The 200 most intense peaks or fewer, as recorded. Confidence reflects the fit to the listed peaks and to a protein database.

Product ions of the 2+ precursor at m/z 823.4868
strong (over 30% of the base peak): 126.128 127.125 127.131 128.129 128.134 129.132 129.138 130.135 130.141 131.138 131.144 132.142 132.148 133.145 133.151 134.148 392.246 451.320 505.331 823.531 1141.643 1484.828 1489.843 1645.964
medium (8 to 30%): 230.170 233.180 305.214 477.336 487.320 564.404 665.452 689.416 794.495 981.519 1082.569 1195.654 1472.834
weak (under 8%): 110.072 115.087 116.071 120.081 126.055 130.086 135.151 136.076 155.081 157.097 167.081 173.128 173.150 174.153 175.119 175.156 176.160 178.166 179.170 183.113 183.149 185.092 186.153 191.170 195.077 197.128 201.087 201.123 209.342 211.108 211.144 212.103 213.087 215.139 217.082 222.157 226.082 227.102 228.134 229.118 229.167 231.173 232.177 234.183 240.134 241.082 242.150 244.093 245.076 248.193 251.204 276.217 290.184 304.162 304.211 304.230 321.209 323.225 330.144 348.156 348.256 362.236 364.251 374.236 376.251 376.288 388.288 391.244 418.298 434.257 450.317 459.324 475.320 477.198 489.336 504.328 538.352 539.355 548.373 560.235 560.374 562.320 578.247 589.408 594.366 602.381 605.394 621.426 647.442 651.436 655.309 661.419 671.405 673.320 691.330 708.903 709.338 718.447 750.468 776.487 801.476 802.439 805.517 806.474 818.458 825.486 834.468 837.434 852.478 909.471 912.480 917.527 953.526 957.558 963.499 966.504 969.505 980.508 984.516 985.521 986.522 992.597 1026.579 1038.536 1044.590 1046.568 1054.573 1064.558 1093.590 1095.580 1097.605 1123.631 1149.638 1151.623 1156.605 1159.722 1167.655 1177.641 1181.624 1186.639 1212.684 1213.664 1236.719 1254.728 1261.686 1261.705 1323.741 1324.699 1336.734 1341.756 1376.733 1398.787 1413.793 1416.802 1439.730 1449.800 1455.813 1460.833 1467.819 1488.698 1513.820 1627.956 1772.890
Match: (+304.21)-SLPSYETLK(+304.21), probability 99%
Modifications: a TMTpro tag on the N-terminus and a TMTpro tag on K9
Precursor mass error: +0.4 ppm
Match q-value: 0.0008
Protein: Delta(3,5)-Delta(2,4)-dienoyl-CoA isomerase, mitochondrial (ECH1, A0A9F5J3F1)
Protein positions: 17-25
Taxon: Python bivittatus
Precursor neutral mass: 1644.959 Da
Peak identities: 126.128 [reporter ion]; 127.125 [reporter ion]; 127.131 [reporter ion]; 128.129 [reporter ion]; 128.134 [reporter ion]; 129.132 [reporter ion]; 129.138 [reporter ion]; 130.135 [reporter ion]; 130.141 [reporter ion]; 131.138 [reporter ion]; 131.144 [reporter ion]; 132.142 [reporter ion]; 132.148 [reporter ion]; 133.145 [reporter ion]; 133.151 [reporter ion]; 134.148 [reporter ion]; 135.151 [reporter ion]; 136.076 [Y immonium]; 157.097 [internal-PS-28]; 167.081 [internal-PS-18]; 183.149 [internal-LP-28]; 185.092 [internal-PS]; 197.128 [internal-TL-18]; 211.144 [internal-LP]; 215.139 [internal-TL]; 305.214 [whole tag]; 330.144 [internal-PSY-18]; 348.156 [internal-PSY]; 364.251 [a1]; 392.246 [b1]; 451.320 [y1]; 477.198 [internal-PSYE]; 477.336 [a2]; 487.320 [b2-18]; 505.331 [b2]; 562.320 [y7-18^2]; 564.404 [y2]; 578.247 [internal-PSYET]; 602.381 [b3]; 647.442 [y3-18]; 661.419 [a4]; 665.452 [y3]; 671.405 [b4-18]; 689.416 [b4]; 691.330 [internal-PSYETL]; 776.487 [y4-18]; 794.495 [y4]; 834.468 [b5-18]; 852.478 [b5]; 953.526 [a6]; 957.558 [y5]; 981.519 [b6]; 1026.579 [y6-18]; 1044.590 [y6]; 1054.573 [a7]; 1064.558 [b7-18]; 1082.569 [b7]; 1123.631 [y7-18]; 1141.643 [y7]; 1167.655 [a8]; 1177.641 [b8-18]; 1195.654 [b8]; 1236.719 [y8-18]; 1254.728 [y8]; 1645.964 [precursor]

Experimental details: The material is from Python bivittatus. The digest was prepared with trypsin. Source instrument: Q Exactive HF-X. These are deconvoluted peaks, so an ion of higher charge, the precursor included, can appear at its 1+ m/z.